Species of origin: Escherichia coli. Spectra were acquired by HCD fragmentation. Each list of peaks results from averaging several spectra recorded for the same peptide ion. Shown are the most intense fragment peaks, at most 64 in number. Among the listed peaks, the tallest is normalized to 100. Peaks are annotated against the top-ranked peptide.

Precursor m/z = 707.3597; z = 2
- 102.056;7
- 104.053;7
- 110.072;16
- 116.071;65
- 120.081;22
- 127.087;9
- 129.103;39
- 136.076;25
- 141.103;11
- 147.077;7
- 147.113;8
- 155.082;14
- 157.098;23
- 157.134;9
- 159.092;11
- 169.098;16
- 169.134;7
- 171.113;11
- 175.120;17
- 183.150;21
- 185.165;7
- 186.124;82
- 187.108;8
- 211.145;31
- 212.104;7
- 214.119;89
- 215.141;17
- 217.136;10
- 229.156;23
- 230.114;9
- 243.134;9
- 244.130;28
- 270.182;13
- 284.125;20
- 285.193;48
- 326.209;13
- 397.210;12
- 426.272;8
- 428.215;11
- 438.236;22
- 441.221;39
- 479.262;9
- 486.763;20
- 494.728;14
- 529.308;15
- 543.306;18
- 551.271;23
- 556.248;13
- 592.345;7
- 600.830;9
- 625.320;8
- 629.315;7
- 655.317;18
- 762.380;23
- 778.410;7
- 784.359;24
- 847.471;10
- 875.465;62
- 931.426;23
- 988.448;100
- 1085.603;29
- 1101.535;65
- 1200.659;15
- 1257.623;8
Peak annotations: 175.120 [y1] | 441.221 [y3] | 556.248 [y4] | 655.317 [y5] | 784.359 [y6] | 931.426 [y7] | 988.448 [y8] | 494.728 [y8 2+] | 1101.535 [y9] | 551.271 [y9 2+] | 1257.623 [y11] | 629.315 [y11 2+] | 157.098 [b1] | 214.119 [b2] | 426.272 [b4] | 129.103 [a1] | 186.124 [a2] | 285.193 [a3] | 171.113 [internal-LG] | 270.182 [internal-GVL] | 102.056 [imm E] | 110.072 [imm H] | 120.081 [imm F]
ID: (+43.01)-LGVLGFEVDHER
Est. probability: 99%
Close rivals: none
Modifications: carbamylation on the N-terminus
Molecular formula: C62H96N18O20
Theoretical neutral mass: 1412.7048 Da
Backbone bonds with an ion: 10 of 11
Species: Escherichia coli
Residues whose order the peaks leave open: H10-E11